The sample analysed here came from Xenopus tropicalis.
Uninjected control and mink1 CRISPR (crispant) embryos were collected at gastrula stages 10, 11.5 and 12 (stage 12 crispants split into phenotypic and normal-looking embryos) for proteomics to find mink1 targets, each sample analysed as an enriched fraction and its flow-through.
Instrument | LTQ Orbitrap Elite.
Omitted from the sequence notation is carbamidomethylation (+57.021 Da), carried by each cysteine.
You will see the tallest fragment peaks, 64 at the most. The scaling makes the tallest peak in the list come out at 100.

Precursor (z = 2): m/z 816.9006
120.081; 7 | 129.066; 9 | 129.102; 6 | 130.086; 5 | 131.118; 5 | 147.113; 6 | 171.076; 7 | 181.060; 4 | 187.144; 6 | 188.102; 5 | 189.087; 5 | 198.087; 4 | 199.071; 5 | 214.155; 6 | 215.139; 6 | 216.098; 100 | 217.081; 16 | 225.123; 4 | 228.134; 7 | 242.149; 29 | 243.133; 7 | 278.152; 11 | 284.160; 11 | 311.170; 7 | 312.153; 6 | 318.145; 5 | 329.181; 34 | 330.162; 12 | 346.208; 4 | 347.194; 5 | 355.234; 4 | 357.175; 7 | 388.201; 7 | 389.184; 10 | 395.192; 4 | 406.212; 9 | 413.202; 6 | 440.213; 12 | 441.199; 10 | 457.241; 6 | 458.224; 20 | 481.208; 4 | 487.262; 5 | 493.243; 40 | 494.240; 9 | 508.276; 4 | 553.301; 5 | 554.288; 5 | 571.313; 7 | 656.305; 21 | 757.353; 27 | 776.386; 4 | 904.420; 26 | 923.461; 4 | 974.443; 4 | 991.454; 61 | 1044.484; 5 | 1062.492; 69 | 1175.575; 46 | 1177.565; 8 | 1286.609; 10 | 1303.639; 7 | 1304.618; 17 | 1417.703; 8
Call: TNLQ[Deamidated]LASFTYSQMK
Estimated probability: 0.98
Molecular formula: C72H113N17O24S
Monoisotopic mass: 1631.7865 Da
Bond coverage: 12 of 13
Neutral mass: 1631.787 Da
Peak assignments:
  147.11 y1
  278.15 y2
  406.21 y3
  493.24 y4
  656.31 y5
  757.35 y6
  904.42 y7
  991.45 y8
  1062.49 y9
  1175.58 y10
  1304.62 y11
  1417.70 y12
  216.10 b2
  329.18 b3
  458.22 b4
  571.31 b5
  129.10 y1-H2O
  130.09 y1-NH3
  388.20 y3-H2O
  389.18 y3-NH3
  1044.48 y9-H2O
  1286.61 y11-H2O
  198.09 b2-H2O
  199.07 b2-NH3
  311.17 b3-H2O
  312.15 b3-NH3
  440.21 b4-H2O
  441.20 b4-NH3
  553.30 b5-H2O
  188.10 a2
  215.14 int(LQ[Deamidated]-CO)
  228.13 int(NL)
  243.13 int(LQ[Deamidated])
  357.18 int(NLQ[Deamidated])
  120.08 immonium F
  494.24 y4+i